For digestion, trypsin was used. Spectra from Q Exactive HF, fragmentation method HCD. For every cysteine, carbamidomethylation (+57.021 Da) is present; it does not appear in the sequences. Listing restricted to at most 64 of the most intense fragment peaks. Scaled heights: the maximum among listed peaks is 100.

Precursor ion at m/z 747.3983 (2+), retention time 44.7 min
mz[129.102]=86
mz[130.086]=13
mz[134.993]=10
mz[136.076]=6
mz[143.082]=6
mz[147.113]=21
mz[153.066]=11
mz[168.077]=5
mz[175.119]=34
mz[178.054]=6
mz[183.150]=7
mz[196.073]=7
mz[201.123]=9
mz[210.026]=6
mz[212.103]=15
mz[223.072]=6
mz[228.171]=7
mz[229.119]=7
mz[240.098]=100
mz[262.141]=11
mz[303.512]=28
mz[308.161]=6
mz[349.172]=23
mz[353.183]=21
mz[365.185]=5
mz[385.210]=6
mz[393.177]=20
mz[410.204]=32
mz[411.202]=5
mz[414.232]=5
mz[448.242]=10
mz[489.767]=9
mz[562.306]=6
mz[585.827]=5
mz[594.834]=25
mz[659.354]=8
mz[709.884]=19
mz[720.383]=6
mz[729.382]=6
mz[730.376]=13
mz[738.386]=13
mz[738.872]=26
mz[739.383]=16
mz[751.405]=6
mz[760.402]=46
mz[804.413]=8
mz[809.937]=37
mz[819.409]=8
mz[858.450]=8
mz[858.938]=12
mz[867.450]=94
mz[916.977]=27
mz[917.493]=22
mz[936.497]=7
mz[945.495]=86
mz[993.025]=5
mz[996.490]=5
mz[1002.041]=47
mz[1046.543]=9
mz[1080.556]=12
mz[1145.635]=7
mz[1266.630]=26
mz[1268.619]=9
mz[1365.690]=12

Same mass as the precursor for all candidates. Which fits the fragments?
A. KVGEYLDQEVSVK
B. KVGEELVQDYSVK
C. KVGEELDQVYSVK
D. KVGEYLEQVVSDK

D fits best. Matched b and y ions stand at 8 for A, 6 for B, 6 for C and 14 for D.

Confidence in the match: 99%
Interpreted peaks: 129.102 is y_1-H2O | 738.872 is precursor-NH3++ | 1266.630 is y_11 | 349.172 is y_3 | 917.493 is y_8 | 147.113 is y_1 | 738.386 is precursor-H2O++ | 130.086 is y_1-NH3 | 1365.690 is y_12 | 1080.556 is y_9 | 262.141 is y_2 | 448.242 is y_4 | 1046.543 is b_9 | 804.413 is y_7 | 819.409 is b_7 | 228.171 is b_2 | 1145.635 is b_10 | 136.076 is Y immonium | 414.232 is b_4